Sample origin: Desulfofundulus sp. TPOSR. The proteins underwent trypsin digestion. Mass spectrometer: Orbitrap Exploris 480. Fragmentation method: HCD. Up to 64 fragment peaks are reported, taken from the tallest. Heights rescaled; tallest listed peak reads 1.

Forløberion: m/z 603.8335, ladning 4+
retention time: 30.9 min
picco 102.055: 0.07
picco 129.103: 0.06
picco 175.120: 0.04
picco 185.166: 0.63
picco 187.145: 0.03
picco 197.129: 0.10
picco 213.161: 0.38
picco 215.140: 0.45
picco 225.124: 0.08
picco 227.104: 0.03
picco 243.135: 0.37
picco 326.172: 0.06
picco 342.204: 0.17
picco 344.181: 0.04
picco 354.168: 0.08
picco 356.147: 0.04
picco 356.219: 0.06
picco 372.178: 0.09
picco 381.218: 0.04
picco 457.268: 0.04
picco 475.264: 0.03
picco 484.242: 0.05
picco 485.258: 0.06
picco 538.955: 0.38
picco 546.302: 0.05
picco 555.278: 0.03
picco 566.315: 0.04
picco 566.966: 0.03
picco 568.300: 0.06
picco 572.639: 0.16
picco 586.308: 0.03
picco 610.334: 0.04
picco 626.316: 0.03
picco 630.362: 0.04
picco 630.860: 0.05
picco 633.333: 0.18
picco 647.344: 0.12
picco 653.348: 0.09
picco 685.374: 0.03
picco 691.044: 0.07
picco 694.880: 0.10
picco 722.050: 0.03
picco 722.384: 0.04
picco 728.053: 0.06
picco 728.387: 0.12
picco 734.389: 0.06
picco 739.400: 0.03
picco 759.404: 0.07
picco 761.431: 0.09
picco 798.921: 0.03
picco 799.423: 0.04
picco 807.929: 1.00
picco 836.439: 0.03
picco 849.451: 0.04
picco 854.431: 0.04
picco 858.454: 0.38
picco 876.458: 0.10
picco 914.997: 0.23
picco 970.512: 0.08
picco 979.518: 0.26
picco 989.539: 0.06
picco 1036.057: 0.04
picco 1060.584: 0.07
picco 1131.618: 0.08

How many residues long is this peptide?
Peptide length = 22 residues.

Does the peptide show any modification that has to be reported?
The answer is no.

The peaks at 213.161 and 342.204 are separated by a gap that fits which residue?
It works out to 129.043, which fits glutamate (E) (residue mass 129.043).

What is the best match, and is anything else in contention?
VLEIELTPEEKAALDKSANSVR, probability 0.99

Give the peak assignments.
y1+ at 175.120, y4+ at 475.264, y5+ at 546.302, y6+ at 633.333, y7+ at 761.431, y7++ at 381.218, y8+ at 876.458, y9+ at 989.539, y10+ at 1060.584, y11+ at 1131.618, y11++ at 566.315, y12++ at 630.362, y13++ at 694.880, y14++ at 759.404, y15++ at 807.929, y15+++ at 538.955, y16++ at 858.454, y16+++ at 572.639, y17++ at 914.997, y17+++ at 610.334, y18++ at 979.518, y18+++ at 653.348, y19++ at 1036.057, y19+++ at 691.044, b2+ at 213.161, b3+ at 342.204, y15-H2O++ at 798.921, y15-NH3++ at 799.423, y16-H2O++ at 849.451, y18-H2O++ at 970.512, a2+ at 185.166, int(LT-CO) at 187.145, int(LT-H2O) at 197.129, int(LT) at 215.140, int(LE-H2O) at 225.124, int(PE) at 227.104, int(LE) at 243.135, int(ELT-H2O) at 326.172, int(ELT) at 344.181, int(EIE-H2O) at 354.168, int(PEE) at 356.147, int(LEI) at 356.219, int(EIE) at 372.178, int(IELT) at 457.268, int(PEEK) at 484.242, int(PEEKA) at 555.278, int(PEEKAA) at 626.316, imm(E) at 102.055, y12++ isotope at 630.860

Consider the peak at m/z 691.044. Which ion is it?
m/z 691.044 is assigned as y19+++, that is, the last 19 residues (IELTPEEKAALDKSANSVR), charge 3+.

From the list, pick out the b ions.
b2 and b3.